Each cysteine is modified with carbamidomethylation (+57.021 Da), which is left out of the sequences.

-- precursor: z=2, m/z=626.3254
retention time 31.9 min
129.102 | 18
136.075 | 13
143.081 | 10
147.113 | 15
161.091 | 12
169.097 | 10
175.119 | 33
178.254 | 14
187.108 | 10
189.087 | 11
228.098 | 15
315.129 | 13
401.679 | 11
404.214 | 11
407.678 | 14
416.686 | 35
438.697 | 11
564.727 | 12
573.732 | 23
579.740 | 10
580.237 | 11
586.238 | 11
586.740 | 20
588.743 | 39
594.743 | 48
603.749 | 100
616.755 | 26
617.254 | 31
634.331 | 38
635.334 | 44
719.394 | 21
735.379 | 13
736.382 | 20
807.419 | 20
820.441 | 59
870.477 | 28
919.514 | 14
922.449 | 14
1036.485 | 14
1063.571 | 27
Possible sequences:
* STGSVTTTIDAAK: 0.99
Calculated monoisotopic mass: 1250.6354 Da | Mass error: +0.7 ppm | Bond coverage: 6 of 12 | Measured neutral mass: 1250.636 Da
Annotated peaks:
y8: 820.441
y11: 1063.571
y7: 719.394
y1-H2O: 129.102
b3-H2O: 228.098
y1: 147.113
y9: 919.514
b4-H2O: 315.129
a2: 161.091
y4: 404.214
b2: 189.087

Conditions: The origin of the sample is Moorella thermoacetica ATCC 39073. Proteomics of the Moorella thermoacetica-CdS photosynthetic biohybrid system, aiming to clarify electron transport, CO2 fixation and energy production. Conditions of this sample: strain: ATCC 39073. The protease used was trypsin. The fragmentation method was HCD, and the measurements were made on Orbitrap Fusion Lumos.